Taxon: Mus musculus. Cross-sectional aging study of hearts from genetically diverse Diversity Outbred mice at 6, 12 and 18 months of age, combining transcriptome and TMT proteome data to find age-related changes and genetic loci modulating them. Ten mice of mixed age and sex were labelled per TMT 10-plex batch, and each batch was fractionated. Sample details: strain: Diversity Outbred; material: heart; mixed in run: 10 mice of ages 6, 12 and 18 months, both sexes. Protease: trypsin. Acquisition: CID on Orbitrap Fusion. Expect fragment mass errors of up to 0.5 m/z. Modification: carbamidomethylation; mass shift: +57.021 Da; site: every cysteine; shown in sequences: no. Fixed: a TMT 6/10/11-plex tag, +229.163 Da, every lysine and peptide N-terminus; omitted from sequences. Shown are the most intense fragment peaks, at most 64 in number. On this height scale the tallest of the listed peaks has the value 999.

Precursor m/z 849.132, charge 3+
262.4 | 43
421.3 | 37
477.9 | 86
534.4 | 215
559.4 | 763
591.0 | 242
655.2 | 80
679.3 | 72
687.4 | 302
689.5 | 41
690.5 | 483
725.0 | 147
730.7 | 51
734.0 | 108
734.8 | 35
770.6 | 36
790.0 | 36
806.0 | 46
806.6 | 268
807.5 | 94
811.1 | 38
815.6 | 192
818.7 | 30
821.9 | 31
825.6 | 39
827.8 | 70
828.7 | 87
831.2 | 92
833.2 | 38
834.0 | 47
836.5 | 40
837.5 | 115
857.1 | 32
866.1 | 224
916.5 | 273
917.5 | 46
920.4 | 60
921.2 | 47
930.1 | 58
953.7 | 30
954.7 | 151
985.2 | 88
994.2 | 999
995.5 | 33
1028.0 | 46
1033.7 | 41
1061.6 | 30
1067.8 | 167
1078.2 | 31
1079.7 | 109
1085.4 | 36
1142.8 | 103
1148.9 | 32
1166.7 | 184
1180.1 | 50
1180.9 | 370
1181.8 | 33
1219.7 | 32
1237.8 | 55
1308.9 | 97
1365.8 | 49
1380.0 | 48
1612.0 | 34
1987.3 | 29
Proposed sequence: ALAGIDALLIQASYTQQPAESR, 0.99
PTMs: only the fixed ones; Formula: C109[13C]4H186N29[15N]O36; Monoisotopic mass: 2544.3751 Da; Share of listed intensity explained: 82%; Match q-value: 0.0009; Protein: Basement membrane-specific heparan sulfate proteoglycan core protein (Hspg2, Q05793); Protein positions: 1080-1101; Species: Mus musculus; Measured neutral mass: 2544.374 Da; Stretches of unproven order: A1-D6, P18-A19, S21-R22
Ion assignments:
262.4 y2
559.4 y5
687.4 y6
916.5 y8
1079.7 y9
1166.7 y10
1237.8 y11
1365.8 y12
770.6 b6
421.3 b7²⁺
954.7 b8
477.9 b8²⁺
1067.8 b9
534.4 b9²⁺
1180.9 b10
591.0 b10²⁺
1308.9 b11
655.2 b11²⁺
1380.0 b12
690.5 b12²⁺
734.0 b13²⁺
866.1 b15²⁺
930.1 b16²⁺
1987.3 b17
994.2 b17²⁺
1078.2 b19²⁺
1142.8 b20²⁺
1061.6 y9-H2O
1219.7 y11-H2O
725.0 b13-H2O²⁺
1612.0 b14-H2O
806.6 b14-H2O²⁺
857.1 b15-H2O²⁺
985.2 b17-H2O²⁺
1033.7 b18-H2O²⁺
815.6 b14²⁺ or y7
917.5 y8 iso1
1181.8 b10 iso1